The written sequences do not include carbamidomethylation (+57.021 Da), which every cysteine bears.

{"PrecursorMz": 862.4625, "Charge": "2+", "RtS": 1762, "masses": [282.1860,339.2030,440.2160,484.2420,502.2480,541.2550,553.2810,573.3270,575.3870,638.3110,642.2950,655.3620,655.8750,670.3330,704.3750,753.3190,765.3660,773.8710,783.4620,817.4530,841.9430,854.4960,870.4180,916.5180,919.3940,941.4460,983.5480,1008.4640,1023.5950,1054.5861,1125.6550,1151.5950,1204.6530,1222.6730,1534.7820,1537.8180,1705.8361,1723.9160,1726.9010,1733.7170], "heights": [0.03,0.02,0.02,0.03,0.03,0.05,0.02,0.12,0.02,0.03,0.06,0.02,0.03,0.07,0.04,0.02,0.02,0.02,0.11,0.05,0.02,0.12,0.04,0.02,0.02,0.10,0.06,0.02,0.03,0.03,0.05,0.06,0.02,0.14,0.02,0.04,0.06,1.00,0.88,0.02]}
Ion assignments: 573.3270 y5 | 783.4620 y7 +PI | 854.4960 y8 +A | 983.5480 y9 +E | 1054.5861 y10 +A | 1222.6730 y12 +PA | 655.3620 y13^2+ +S | 1537.8180 y15 +ID | 502.2480 b5 | 670.3330 b7 +PA | 870.4180 b9 +AE | 941.4460 b10 +A | 1151.5950 b12 +PI | 1204.6530 y12-18 | 282.1860 b3-18 | 484.2420 b5-18 | 1723.9160 p | 440.2160 PAAEA internal
Peptide: VSIDSPAAEAPIPESIK 99%
Precursor mass error: +3.7 ppm; Explained intensity: 57%; Cleavages seen: 8 of 16; Neutral mass: 1722.910 Da; Order taken from the database: V1-S2, I3-D4, P6-A7, P11-I12, P13-K17

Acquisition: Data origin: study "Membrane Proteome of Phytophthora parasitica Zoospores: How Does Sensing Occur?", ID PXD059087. Origin (species): Phytophthora nicotianae. Experimental condition: material: zoospore flagella membrane fraction; time: zoospore stage; medium: V8 liquid medium, then 2% water agar for 7 days, zoospores released in water; extract: membrane-enriched (Mem-PER), SDS-PAGE gel band in-gel tryptic digest. Digestion of the proteins employed trypsin. Acquired on timsTOF Pro.